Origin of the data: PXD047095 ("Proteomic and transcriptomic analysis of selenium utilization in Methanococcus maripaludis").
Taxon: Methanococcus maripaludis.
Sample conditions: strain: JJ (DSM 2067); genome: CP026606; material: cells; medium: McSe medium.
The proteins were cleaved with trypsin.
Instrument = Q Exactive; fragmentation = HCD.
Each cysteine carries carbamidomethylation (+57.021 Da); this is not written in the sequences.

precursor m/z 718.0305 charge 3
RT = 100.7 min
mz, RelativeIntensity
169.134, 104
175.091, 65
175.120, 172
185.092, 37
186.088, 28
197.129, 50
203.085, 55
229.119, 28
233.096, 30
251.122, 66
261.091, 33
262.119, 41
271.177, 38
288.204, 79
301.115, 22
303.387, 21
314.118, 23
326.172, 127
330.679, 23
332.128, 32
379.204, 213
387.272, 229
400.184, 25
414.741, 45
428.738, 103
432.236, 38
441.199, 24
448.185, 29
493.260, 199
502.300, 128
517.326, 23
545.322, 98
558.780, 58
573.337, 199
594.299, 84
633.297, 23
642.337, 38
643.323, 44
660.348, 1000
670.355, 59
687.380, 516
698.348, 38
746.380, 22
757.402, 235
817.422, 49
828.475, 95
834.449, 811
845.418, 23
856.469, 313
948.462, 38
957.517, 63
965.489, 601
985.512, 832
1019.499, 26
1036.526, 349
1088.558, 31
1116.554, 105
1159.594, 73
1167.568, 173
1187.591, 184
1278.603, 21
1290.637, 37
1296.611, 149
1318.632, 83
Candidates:
- RQFLDPVEMAMFNADVIR	high, 99%
Mods: none
Theoretical neutral mass: 2151.0605 Da
Error: +4.3 ppm
Cleavages seen: 15 of 17
Precursor neutral mass: 2151.070 Da
Order not fixed by the main ion series: R1-F3
Peak annotations: b(5) = 660.348; b(8) = 985.512; y(7) = 834.449; y(8) = 965.489; y(6) = 687.380; y(9) = 1036.526; b(7) = 856.469; b(6) = 757.402; y(3) = 387.272; b(6)++ = 379.204; y(5) = 573.337; b(8)++ = 493.260; b(10) = 1187.591; y(10) = 1167.568; y(1) = 175.120; y(11) = 1296.611; y(4) = 502.300; int(LDP) = 326.172; b(9) = 1116.554; int(PV-CO) = 169.134; b(7)++ = 428.738; b(4) = 545.322; a(7) = 828.475; b(10)++ = 594.299; b(11) = 1318.632; y(2) = 288.204; a(10) = 1159.594; int(MA-CO) = 175.091; a(8) = 957.517; y(6)-NH3 = 670.355; b(9)++ = 558.780; int(MA) = 203.085; int(PV) = 197.129; y(7)-NH3 = 817.422; b(5)-NH3 = 643.323; int(FN) = 262.119; b(3) = 432.236; b(5)-H2O = 642.337; y(12)++ = 698.348; y(8)-NH3 = 948.462; y(2)-NH3 = 271.177; a(11) = 1290.637; int(EM) = 261.091; int(EMA) = 332.128; a(9) = 1088.558; int(EM-CO) = 233.096; int(FNAD) = 448.185; int(LD) = 229.119; int(NA) = 186.088; y(9)-NH3 = 1019.499; int(NADV) = 400.184; int(DPVE) = 441.199; int(EMA-H2O) = 314.118; b(5)++ = 330.679; a(4) = 517.326; int(NAD) = 301.115; y(11)-H2O = 1278.603